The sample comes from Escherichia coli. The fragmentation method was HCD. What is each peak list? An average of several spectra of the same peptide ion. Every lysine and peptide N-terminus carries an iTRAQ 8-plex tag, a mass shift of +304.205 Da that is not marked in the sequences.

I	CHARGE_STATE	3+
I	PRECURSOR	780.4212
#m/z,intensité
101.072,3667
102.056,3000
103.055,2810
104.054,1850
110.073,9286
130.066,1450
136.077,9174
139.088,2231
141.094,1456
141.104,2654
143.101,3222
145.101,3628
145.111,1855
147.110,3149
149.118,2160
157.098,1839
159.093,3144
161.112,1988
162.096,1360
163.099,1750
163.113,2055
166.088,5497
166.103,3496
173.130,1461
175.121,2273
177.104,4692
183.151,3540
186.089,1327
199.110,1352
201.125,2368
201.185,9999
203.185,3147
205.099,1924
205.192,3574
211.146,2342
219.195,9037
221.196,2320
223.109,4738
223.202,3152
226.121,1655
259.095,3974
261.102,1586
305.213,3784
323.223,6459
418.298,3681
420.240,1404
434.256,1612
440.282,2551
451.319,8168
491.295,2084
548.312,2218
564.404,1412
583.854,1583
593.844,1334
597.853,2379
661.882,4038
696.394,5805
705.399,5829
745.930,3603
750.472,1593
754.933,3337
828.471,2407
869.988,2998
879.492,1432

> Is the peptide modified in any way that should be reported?
The answer is no.

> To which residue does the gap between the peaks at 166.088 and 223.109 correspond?
The difference is 57.021, which corresponds to glycine (G), residue mass 57.021.

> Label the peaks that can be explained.
705.399 is b7++, 696.394 is b7-H2O++, 166.088 is y1, 223.109 is y2, 661.882 is b6++, 305.213 is cleaved tag, 101.072 is imm(Q), 745.930 is b8-H2O++, 754.933 is b8++, 102.056 is imm(E), 869.988 is b10-H2O++, 828.471 is b9++, 597.853 is b5++, 548.312 is b4++, 491.295 is b3++, 205.099 is y2-H2O, 434.256 is b1

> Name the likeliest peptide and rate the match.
{"EKDNVQSVFTVGGFGF": 0.99}

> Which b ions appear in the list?
b1, b3, b4, b5, b6, b7, b8 and b9.

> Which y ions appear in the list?
y1 and y2.

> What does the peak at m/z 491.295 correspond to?
Peak at m/z 491.295, assigned b3++: the first 3 residues (EKD), charge 2+.

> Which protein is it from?
Multidrug resistance protein MdtF (mdtF, P37637), residues 600 to 615.